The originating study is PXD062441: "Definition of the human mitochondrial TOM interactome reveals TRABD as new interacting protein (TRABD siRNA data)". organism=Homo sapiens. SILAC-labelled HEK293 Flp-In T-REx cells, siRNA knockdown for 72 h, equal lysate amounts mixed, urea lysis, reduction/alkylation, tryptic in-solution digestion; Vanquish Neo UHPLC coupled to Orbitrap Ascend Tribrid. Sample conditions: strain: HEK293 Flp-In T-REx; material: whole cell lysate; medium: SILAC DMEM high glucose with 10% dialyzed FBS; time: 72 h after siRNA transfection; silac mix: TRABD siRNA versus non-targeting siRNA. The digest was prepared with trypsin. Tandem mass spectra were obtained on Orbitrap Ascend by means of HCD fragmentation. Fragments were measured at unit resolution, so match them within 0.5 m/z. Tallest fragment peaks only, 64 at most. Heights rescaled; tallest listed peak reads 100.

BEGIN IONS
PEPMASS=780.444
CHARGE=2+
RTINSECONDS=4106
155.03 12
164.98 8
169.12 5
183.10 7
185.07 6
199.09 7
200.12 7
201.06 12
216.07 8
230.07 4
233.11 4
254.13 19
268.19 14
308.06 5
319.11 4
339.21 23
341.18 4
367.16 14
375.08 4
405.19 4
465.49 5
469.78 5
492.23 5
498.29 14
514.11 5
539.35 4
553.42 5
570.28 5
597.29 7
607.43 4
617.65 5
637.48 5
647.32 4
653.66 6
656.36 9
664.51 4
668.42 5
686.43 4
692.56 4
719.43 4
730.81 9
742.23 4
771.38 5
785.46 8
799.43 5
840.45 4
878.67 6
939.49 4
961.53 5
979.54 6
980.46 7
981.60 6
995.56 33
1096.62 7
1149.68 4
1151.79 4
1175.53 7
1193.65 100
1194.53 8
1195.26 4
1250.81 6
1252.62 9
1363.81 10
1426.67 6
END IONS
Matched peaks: 185.07 is y1 +R[Label:13C(6)15N(4)], 656.36 is y5, 785.46 is y6 +E, 995.56 is y8 +PI, 498.29 is y8++, 1096.62 is y9 +T, 1193.65 is y10 +P, 597.29 is y10++, 1363.81 is y12 +GL, 730.81 is y13++ +P, 254.13 is b3 +VPG, 367.16 is b4 +L, 1149.68 is b11, 169.12 is a2, 339.21 is a4, 1194.53 is y10 iso1
Top hit: VPGLPTPIENMILR[Label:13C(6)15N(4)]
Chance of being right: 0.99
Monoisotopic mass: 1558.8781 Da
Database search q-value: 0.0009
Protein match: Pre-mRNA-processing-splicing factor 8 (PRPF8, Q6P2Q9)
Location: 728-741
Taxon: Homo sapiens
Order not fixed by the main ion series: P7-I8, N10-M11